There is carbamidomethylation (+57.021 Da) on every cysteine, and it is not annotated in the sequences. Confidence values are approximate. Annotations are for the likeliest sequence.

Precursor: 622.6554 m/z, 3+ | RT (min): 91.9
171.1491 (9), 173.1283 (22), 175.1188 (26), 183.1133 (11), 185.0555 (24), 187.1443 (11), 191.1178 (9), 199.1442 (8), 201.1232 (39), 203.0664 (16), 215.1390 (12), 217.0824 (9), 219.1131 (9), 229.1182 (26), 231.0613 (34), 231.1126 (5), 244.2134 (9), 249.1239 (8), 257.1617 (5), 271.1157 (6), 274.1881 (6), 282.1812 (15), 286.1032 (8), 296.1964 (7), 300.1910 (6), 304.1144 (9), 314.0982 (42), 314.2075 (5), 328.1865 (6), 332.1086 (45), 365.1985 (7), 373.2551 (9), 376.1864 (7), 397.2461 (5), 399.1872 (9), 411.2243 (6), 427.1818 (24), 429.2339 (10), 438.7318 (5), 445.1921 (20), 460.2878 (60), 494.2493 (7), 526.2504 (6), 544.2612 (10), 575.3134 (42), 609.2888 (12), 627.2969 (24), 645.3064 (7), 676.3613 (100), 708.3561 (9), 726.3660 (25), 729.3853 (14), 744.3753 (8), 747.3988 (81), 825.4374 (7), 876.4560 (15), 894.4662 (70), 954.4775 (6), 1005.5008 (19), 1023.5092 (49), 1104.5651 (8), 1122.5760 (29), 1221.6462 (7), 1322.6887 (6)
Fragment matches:
y1 +R 175.1188
y2 +V 274.1881
y3 +V 373.2551
y4 +S 460.2878
y5 +D 575.3134
y6 +T 676.3613
y7 +A 747.3988
y8 +F 894.4662
y9 +E 1023.5092
y10 +V 1122.5760
y11 +V 1221.6462
y12 +T 1322.6887
b2 +DD 231.0613
b3 +T 332.1086
b4 +L 445.1921
b5 +V 544.2612
b6 +T 645.3064
b7 +V 744.3753
y2-NH3 257.1617
y7-H2O 729.3853
y7-H2O++ 365.1985
y8-H2O 876.4560
y8-H2O++ 438.7318
y9-H2O 1005.5008
y10-H2O 1104.5651
b3-H2O 314.0982
b4-H2O 427.1818
b5-H2O 526.2504
b6-H2O 627.2969
b7-H2O 726.3660
b8-H2O 825.4374
b9-H2O 954.4775
a2 203.0664
a3 304.1144
VV-CO internal 171.1491
VT-CO internal 173.1283
VT-H2O internal 183.1133
TL-CO internal 187.1443
FA-CO internal 191.1178
VV internal 199.1442
VT internal 201.1232
TL internal 215.1390
DT internal 217.0824
FA internal 219.1131
VE internal 229.1182
VTV-H2O internal 282.1812
TLV-H2O internal 296.1964
VTV internal 300.1910
TLV internal 314.2075
VVE internal 328.1865
VEF internal 376.1864
DTLV internal 429.2339
Candidate sequences: {"DDTLVTVVEFATDSVVR": "99%"}
PTMs: none; Chemical formula: C81H132N20O30; Cleavages seen: 15 of 16; Neutral mass: 1864.944 Da

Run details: Biological source: Entamoeba histolytica HM-1:IMSS. Sample details: strain: HM-1:IMSS; material: trophozoites; genotype: empty vector (pEhEx-HA mock); treatment: DSP crosslinking; medium: BIS medium; extract: anti-HA co-immunoprecipitation eluate. Digestion: trypsin. MS used: Orbitrap Fusion Lumos.